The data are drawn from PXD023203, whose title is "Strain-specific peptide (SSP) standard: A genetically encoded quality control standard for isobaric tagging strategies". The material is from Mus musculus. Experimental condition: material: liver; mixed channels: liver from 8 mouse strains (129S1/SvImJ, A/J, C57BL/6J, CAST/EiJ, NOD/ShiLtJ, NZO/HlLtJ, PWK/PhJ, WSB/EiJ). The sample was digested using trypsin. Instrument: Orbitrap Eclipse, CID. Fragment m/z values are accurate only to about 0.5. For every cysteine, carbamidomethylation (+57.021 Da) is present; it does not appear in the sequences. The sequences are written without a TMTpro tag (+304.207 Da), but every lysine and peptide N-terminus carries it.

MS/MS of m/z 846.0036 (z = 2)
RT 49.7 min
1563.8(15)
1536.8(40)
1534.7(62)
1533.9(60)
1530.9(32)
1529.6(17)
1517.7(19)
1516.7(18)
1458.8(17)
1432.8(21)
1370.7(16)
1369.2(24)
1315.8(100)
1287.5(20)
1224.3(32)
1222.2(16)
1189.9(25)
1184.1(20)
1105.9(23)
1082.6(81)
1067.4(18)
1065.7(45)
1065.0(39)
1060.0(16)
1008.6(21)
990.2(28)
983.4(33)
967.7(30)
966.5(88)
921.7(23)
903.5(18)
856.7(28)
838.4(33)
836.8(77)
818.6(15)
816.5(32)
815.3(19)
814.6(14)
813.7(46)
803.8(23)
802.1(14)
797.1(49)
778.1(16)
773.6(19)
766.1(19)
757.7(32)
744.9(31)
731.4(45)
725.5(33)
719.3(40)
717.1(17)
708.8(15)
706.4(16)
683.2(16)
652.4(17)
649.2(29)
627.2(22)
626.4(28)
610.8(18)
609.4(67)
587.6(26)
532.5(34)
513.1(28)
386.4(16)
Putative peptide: AHIVLEDGTK
ID confidence: 0.99
Molecular formula: C63[13C]14H129N15[15N]4O22 | Error: +0.9 ppm | Intensity explained: 29% | Bond coverage: 5 of 9 | Measured neutral mass: 1689.993 Da | Specificity: one end was not made by the enzyme | Order not fixed by the main ion series: H2-I3, L5-E6, G8-K10
Peaks accounted for: 609.4 -> y3, 626.4 -> b3, 706.4 -> y4-H2O, 725.5 -> b4, 836.8 -> parent-H2O^2, 966.5 -> y6, 967.7 -> b6, 1065.7 -> y7, 1082.6 -> b7, 1315.8 -> y9